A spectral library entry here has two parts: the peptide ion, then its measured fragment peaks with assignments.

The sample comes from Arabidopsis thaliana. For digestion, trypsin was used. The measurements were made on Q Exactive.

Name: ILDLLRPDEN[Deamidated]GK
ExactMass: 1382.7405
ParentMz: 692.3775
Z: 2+
MZ: [147.112,169.134,172.117,175.118,177.113,182.117,185.128,186.124,187.107,197.128,197.572,199.179,204.134,211.145,214.117,215.101,215.139,221.128,227.175,243.133,248.162,249.122,277.154,296.160,319.161,339.203,342.200,344.058,344.630,367.197,386.216,427.294,430.192,448.201,455.288,481.281,485.271,486.759,496.264,521.781,570.820,579.296,635.834,642.275,660.285,683.371,724.477,771.354,816.384,839.422,852.447,885.436,888.453,929.469,936.544,972.514,997.519,1042.550,1068.565,1139.575,1157.573,1180.614,1237.648,1270.664]
intensity: [0.17,0.03,0.03,0.07,0.04,0.03,0.05,0.08,0.04,0.10,0.04,0.57,0.65,0.04,0.05,0.03,0.31,0.04,0.24,0.13,0.04,0.07,0.05,0.15,0.16,0.09,0.42,0.05,0.05,0.13,0.06,0.11,0.14,0.33,0.06,0.07,0.05,0.10,0.06,0.31,0.08,0.22,0.52,0.07,0.21,0.39,0.28,0.19,0.12,0.13,0.07,0.25,0.09,0.26,0.57,0.12,0.15,0.24,0.18,0.38,0.94,1.00,0.21,0.23]
ann: ["y1",null,null,null,null,null,null,"y2-18","y2-17",null,null,"a2","y2",null,null,null,null,null,"b2",null,null,null,null,null,"y3",null,"b3",null,null,null,null,"a4","y4-18","y4","b4",null,null,null,null,"y9^2",null,"y10^2","y11^2","y6-18","y6","precursor-18^2","b6",null,"y7",null,null,null,null,"y8","b8",null,null,"y9",null,"y10-18","y10","b10","b11","y11"]
Confidence in the match: high, 99%

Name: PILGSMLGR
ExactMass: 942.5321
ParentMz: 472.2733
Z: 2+
MZ: [147.113,158.092,175.119,183.149,185.166,199.180,200.139,201.123,211.143,215.137,229.118,232.139,242.149,244.164,258.144,272.171,314.688,324.227,328.196,388.274,389.181,415.734,428.256,474.276,476.263,563.296,575.330,601.377,620.315,650.330,660.398,700.442,703.389,715.396,733.400,829.483,846.484]
intensity: [0.01,0.02,0.03,0.48,0.01,0.01,0.01,0.02,0.19,0.02,0.01,0.01,0.01,0.02,0.02,0.01,0.01,0.02,0.01,0.01,0.01,0.03,0.02,0.01,0.02,0.04,0.03,0.01,0.39,0.01,0.03,0.01,0.02,0.02,1.00,0.03,0.18]
ann: [null,"y1-17","y1","a2",null,null,null,null,"b2",null,null,"y2",null,null,"int(LGS)",null,null,"b3","y3-17",null,null,null,null,null,"y4","y5",null,null,"y6",null,null,null,null,"y7-18","y7",null,"y8"]
Confidence in the match: high, 99%

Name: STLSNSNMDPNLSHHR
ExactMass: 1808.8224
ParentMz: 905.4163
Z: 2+
MZ: [143.081,171.075,175.119,189.087,201.122,202.081,204.086,209.936,284.156,289.115,302.169,306.522,307.587,312.177,342.220,371.192,389.205,430.727,441.196,448.148,449.235,467.219,485.233,536.267,538.568,549.271,562.185,579.325,590.277,617.618,632.195,649.226,649.349,686.316,691.317,706.396,711.316,754.832,762.307,811.373,835.360,841.445,860.446,866.862,873.952,874.402,887.420,887.899,896.907,933.362,950.383,975.475,1106.507,1220.549,1269.599,1307.587,1421.632,1508.655]
intensity: [0.01,0.02,0.09,0.03,0.01,0.03,0.01,0.01,0.08,0.01,0.02,0.01,0.01,0.11,0.01,0.01,0.03,0.02,0.02,0.02,0.10,0.01,0.02,0.14,0.02,0.02,0.03,0.02,0.04,0.02,0.02,0.03,0.05,0.03,0.04,0.02,0.06,0.14,0.03,0.14,0.02,0.11,1.00,0.02,0.02,0.03,0.06,0.12,0.39,0.04,0.10,0.15,0.11,0.10,0.02,0.11,0.06,0.08]
ann: [null,"b2-18","y1","b2","int(LS)","int(SN)",null,null,"b3-18","int(SNS)","b3",null,null,"y2",null,"b4-18","b4",null,null,"int(SNMD)","y3",null,"b5-18","y4",null,null,null,null,"b6",null,null,null,"y5","b7-18",null,null,"y12^2","y13^2",null,"y14^2","b8",null,"y7",null,null,null,null,null,"precursor-17^2","b9-17","b9","y8","y9","y10",null,"y11","y12","y13"]
Confidence in the match: high, 99%